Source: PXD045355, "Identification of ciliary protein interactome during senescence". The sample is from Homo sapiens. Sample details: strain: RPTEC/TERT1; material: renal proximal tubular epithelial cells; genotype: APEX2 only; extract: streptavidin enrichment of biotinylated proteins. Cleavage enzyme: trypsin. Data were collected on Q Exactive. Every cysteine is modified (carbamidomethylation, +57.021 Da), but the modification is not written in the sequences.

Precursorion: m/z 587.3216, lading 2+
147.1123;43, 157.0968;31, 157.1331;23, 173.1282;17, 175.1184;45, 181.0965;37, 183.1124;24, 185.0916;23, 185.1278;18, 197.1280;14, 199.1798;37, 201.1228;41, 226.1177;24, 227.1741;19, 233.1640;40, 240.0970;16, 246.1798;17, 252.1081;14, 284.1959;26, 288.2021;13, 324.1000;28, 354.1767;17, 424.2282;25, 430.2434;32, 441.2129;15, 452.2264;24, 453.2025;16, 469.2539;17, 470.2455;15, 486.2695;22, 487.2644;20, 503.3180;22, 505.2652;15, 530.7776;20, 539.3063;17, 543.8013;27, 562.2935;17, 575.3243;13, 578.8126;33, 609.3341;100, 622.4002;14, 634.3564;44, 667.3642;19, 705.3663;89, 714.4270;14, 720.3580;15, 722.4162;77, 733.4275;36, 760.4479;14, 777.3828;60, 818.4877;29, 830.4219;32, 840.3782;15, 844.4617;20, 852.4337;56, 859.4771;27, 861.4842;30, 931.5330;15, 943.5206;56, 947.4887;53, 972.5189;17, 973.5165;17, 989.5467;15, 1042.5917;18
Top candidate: SPQQVMGSLVK
Chance of being right: 0.90
Modifications: none; Precursor mass error: +5.4 ppm; Matched intensity: 21%; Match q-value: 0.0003; Order not shown by the fragments: G7-L9
Interpreted peaks: 147.1123 = y1 | 157.0968 = a2 | 185.0916 = b2 | 246.1798 = y2 | 354.1767 = internal PQQ | 441.2129 = b4 | 486.2695 = y9-H2O^2 | 503.3180 = y5 | 543.8013 = y10^2 | 634.3564 = y6 | 733.4275 = y7 | 844.4617 = y8-NH3 | 861.4842 = y8 | 972.5189 = y9-NH3 | 989.5467 = y9
Further peaks fit a co-eluting peptide: LSNHISSLFR (2+), giving 175.1184 = y1 | 201.1228 = b2 | 452.2264 = b4 | 609.3341 = y5 | 722.4162 = y6 | 859.4771 = y7 | 973.5165 = y8